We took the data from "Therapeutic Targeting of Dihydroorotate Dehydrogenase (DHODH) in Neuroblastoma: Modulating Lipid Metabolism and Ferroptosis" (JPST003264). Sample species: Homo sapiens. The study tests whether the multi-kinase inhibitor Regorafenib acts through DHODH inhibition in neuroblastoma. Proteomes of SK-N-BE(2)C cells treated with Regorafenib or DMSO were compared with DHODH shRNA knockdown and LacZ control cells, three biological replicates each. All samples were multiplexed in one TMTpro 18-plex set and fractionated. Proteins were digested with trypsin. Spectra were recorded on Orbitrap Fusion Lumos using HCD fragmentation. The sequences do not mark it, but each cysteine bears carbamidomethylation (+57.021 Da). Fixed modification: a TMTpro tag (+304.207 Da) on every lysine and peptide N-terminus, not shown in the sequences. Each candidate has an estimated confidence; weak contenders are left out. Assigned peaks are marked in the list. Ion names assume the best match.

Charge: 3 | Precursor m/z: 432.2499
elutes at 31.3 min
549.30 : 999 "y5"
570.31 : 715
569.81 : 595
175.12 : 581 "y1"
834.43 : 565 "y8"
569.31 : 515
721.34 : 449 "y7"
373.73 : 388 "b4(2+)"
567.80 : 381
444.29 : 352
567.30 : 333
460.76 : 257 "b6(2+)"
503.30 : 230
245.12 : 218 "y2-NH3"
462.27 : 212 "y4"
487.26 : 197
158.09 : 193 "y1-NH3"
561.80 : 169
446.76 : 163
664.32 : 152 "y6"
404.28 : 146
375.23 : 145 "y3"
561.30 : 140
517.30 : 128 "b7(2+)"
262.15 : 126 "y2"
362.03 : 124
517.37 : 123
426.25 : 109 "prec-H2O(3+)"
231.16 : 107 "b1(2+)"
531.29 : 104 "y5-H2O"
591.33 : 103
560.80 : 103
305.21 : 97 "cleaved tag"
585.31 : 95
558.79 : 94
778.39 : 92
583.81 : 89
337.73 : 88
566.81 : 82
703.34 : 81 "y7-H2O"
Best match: RLGDSSLSR
Assignment confidence: near certain, 99%
Formula: C47[13C]7H96N16[15N]2O18 | Theoretical neutral mass: 1293.7326 Da | Share of listed intensity explained: 50% | Backbone bonds with an ion: 8 of 8 | Protein match: Eukaryotic translation initiation factor 3 subunit A (EIF3A, Q14152) | Measured neutral mass: 1293.728 Da | Order not fixed by the main ion series: none